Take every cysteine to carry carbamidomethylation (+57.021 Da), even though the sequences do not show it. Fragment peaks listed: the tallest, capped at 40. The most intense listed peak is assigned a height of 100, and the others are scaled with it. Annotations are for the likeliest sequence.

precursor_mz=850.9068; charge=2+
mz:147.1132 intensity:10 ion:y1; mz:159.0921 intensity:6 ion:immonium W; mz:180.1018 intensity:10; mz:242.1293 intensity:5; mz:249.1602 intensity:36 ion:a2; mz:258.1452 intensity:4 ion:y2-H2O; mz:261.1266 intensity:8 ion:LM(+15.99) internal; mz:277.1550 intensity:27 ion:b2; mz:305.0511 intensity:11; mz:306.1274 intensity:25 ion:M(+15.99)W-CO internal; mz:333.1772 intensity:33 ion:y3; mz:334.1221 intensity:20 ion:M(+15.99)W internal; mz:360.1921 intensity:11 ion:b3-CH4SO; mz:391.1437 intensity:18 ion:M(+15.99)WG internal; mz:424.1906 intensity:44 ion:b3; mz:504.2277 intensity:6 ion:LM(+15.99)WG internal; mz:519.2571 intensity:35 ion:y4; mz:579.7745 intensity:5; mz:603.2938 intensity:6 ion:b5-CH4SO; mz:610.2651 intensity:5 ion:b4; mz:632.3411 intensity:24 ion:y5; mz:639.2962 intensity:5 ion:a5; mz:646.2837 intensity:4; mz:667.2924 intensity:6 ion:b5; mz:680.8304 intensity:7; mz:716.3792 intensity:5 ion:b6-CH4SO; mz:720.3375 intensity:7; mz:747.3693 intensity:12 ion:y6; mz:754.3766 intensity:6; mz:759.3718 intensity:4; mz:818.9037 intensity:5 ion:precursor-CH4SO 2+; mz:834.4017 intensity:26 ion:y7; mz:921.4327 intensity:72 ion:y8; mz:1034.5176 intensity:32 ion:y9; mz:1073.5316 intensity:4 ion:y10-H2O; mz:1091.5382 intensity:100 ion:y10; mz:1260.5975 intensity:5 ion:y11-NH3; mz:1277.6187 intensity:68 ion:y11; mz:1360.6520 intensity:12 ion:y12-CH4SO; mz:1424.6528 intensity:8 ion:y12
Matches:
1. YLM(+15.99)WGLSSDLWGEK, high, 99%
Modifications: oxidation on M3 | Chemical formula: C79H113N17O23S | Monoisotopic mass: 1699.7916 Da | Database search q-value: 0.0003 | Protein match: Complement C3 (C3, P01027) | Location: 1602-1615 | Organism: Mus musculus | Residues whose order the peaks leave open: Y1-L2, G12-E13

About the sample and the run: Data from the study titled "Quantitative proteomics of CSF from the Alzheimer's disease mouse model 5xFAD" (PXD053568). This one is from Mus musculus. Sample conditions: material: cerebrospinal fluid. The proteins were cleaved with trypsin. Note that the data were acquired on Q Exactive HF with HCD fragmentation.